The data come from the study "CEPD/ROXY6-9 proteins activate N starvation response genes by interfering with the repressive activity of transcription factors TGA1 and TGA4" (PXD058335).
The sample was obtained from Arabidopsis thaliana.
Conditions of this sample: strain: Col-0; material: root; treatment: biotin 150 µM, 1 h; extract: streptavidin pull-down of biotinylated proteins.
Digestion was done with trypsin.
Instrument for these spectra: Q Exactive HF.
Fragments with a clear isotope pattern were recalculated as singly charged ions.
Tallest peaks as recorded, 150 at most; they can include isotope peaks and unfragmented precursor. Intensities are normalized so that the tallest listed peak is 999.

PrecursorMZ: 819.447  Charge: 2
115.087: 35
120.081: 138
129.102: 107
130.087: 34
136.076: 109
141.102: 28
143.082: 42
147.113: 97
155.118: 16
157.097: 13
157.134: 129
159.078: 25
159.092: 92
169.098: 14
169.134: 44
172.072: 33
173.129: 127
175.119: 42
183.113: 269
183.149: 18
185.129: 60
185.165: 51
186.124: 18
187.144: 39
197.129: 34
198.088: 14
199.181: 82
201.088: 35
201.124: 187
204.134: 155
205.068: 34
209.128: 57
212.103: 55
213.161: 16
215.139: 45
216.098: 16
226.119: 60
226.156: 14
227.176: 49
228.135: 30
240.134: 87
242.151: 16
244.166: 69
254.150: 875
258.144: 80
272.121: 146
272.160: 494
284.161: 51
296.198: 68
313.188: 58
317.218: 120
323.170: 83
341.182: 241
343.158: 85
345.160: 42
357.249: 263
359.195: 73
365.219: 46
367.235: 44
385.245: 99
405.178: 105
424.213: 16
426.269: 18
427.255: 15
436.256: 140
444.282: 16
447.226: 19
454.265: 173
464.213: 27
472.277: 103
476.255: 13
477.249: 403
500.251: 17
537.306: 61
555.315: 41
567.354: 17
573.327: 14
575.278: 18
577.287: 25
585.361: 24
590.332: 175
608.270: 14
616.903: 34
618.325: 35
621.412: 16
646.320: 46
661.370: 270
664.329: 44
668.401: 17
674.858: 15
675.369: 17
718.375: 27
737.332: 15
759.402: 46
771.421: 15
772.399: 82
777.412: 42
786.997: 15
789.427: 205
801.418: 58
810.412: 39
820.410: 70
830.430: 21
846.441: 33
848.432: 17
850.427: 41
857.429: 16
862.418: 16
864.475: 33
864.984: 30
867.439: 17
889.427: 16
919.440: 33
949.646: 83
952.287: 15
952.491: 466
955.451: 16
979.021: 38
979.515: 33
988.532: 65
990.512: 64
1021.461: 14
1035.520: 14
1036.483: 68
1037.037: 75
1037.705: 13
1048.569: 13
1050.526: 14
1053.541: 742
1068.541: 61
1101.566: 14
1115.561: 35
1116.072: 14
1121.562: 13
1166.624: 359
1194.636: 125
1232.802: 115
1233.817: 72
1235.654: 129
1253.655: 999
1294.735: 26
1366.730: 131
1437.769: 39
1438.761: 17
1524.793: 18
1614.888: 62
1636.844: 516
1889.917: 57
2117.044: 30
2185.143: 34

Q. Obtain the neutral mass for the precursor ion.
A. In daltons, 1636.879, from (m/z − 1.00728) × 2.

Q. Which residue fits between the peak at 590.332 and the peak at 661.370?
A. That is a gap of 71.038, so it matches alanine (A) (residue mass 71.037).

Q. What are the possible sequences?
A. LSAISLTYQALC(cam)LGK (99%)

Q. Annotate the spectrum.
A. 1253.655 -> y11; 254.150 -> b3-H2O; 1053.541 -> y9; 272.160 -> b3; 952.491 -> y8; 477.249 -> y4; 1166.624 -> y10; 661.370 -> y6; 183.113 -> b2-H2O; 357.249 -> a4; 789.427 -> y7; 201.124 -> b2; 590.332 -> y5; 454.265 -> b5-H2O; 204.134 -> y2; 1366.730 -> y12; 1235.654 -> y11-H2O; 157.134 -> int AI-CO; 173.129 -> a2; 317.218 -> y3; 136.076 -> imm Y; 129.102 -> y1-H2O; 472.277 -> b5; 385.245 -> b4; 147.113 -> y1; 772.399 -> y7-NH3; 359.195 -> int SAIS; 244.166 -> a3; 185.129 -> int AI; 313.188 -> int QAL; 215.139 -> int LT; 367.235 -> b4-H2O; 345.160 -> int ALC(cam); 1437.769 -> y13; 187.144 -> int LT-CO; 618.325 -> y11-H2O++; 197.129 -> int LT-H2O; 130.087 -> y1-NH3; 464.213 -> int TYQA; 159.078 -> int SA; 585.361 -> b6; 186.124 -> y2-H2O; 1438.761 -> y13 iso1; 567.354 -> b6-H2O; 668.401 -> b7-H2O; 444.282 -> a5; 1035.520 -> y9-H2O; 1048.569 -> b10

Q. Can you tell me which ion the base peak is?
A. mz=1253.655; ion=y11; description=the last 11 residues (SLTYQALCLGK), charge 1+

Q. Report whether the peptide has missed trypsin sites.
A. Count: 0.